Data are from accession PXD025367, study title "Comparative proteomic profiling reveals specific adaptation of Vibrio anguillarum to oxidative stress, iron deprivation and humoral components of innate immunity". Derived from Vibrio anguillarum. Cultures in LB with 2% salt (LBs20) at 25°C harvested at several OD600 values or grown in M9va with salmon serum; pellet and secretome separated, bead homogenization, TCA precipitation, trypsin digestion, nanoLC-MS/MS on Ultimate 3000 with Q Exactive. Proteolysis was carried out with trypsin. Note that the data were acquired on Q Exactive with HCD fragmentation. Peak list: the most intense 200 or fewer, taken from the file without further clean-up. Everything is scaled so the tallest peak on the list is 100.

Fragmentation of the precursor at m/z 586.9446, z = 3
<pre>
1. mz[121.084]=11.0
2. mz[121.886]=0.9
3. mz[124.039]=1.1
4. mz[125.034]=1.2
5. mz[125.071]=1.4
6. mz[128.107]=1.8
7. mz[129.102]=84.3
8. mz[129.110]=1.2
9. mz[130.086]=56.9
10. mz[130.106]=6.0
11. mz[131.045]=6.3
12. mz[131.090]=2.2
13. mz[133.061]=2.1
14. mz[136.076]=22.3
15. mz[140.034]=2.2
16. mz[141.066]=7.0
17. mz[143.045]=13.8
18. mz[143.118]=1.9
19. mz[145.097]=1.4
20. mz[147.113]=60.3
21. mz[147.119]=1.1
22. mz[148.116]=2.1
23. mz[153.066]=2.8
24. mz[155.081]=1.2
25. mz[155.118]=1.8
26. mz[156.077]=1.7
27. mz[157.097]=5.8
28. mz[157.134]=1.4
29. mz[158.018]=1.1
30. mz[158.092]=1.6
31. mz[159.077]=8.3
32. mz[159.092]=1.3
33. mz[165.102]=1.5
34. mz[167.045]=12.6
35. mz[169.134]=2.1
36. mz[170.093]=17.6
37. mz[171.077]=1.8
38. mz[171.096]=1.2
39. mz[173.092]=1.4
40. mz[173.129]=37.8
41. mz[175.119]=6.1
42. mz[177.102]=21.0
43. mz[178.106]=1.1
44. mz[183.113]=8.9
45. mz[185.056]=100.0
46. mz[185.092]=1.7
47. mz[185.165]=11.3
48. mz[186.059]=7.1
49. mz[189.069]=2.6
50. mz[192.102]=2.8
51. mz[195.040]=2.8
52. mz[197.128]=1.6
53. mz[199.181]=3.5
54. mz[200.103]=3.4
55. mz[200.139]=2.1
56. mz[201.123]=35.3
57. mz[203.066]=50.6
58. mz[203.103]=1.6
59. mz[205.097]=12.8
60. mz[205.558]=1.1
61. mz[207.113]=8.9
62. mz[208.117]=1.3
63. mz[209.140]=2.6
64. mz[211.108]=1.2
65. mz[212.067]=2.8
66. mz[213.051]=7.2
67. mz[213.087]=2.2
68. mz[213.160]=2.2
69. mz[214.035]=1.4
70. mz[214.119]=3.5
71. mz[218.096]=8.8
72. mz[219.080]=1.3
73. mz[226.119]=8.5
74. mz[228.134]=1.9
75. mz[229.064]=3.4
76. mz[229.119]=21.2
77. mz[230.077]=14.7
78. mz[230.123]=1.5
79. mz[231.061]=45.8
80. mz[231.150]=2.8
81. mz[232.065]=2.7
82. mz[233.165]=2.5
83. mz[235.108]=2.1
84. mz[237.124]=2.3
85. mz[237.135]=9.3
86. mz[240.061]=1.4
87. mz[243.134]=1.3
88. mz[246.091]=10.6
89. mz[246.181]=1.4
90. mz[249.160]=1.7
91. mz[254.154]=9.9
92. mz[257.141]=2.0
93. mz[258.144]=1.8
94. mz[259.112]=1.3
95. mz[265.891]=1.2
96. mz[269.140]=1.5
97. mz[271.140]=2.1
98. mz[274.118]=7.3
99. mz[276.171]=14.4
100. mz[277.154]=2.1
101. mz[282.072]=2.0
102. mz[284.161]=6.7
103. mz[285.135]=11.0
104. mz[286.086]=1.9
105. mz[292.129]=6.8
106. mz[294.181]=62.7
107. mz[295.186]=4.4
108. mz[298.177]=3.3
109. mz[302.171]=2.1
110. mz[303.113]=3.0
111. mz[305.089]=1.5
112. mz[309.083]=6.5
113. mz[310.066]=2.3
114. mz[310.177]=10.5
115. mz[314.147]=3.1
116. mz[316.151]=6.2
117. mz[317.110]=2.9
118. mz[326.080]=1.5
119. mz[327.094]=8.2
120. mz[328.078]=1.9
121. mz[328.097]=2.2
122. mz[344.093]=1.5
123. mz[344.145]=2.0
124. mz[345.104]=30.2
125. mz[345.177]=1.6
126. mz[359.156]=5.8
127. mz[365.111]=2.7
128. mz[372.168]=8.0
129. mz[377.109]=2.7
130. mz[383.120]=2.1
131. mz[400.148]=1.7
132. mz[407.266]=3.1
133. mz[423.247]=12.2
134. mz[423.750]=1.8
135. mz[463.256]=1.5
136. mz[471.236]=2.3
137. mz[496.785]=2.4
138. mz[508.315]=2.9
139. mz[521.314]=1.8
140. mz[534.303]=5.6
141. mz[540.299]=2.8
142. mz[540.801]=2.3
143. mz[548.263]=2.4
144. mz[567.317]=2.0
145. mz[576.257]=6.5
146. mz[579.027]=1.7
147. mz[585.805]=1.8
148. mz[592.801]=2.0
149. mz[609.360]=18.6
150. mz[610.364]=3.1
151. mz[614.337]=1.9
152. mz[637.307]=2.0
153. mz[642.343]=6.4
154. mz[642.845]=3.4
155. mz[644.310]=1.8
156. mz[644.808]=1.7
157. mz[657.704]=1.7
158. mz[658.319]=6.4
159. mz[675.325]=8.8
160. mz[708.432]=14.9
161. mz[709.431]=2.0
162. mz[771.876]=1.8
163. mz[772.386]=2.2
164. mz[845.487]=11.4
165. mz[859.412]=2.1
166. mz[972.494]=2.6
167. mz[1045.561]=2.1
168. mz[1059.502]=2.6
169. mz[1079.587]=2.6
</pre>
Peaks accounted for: y1 (147.113) | y2 (294.181) | y3 (407.266) | y4 (508.315) | y5 (609.360) | y6 (708.432) | y7 (845.487) | y7(2+) (423.247) | y8(2+) (496.785) | y9 (1079.587) | y9(2+) (540.299) | y11(2+) (642.343) | b2 (231.061) | b3 (345.104) | y1-H2O (129.102) | y1-NH3 (130.086) | y2-H2O (276.171) | y2-NH3 (277.154) | b2-H2O (213.051) | b3-H2O (327.094) | b3-NH3 (328.078) | a2 (203.066) | a3 (317.110) | int GFS-H2O (274.118) | int VTT-H2O (284.161) | int GFS (292.129) | int VTT (302.171) | int NMG (303.113) | int SFH (372.168) | int TTIF (463.256) | int SFHV (471.236) | y1-H2O iso1 (130.106) | y1-NH3 iso1 (131.090) | y1 iso1 (148.116) | b2 iso1 (232.065) | y2 iso1 (295.186) | b3-H2O iso1 (328.097) | y7(2+) iso1 (423.750) | y9(2+) iso1 (540.801) | y5 iso1 (610.364) | y11(2+) iso1 (642.845) | y6 iso1 (709.431)
Call: DDNMGFSFHVTTIFK (99%)
PTMs: none
Elemental formula: C80H115N19O24S
Error: +2.1 ppm
Backbone bonds with an ion: 12 of 14
Protein match: L-ectoine synthase (ectC, A0ABD4QUU1)
Residues: 30-44
Measured neutral mass: 1757.812 Da
Stretches of unproven order: G5-F6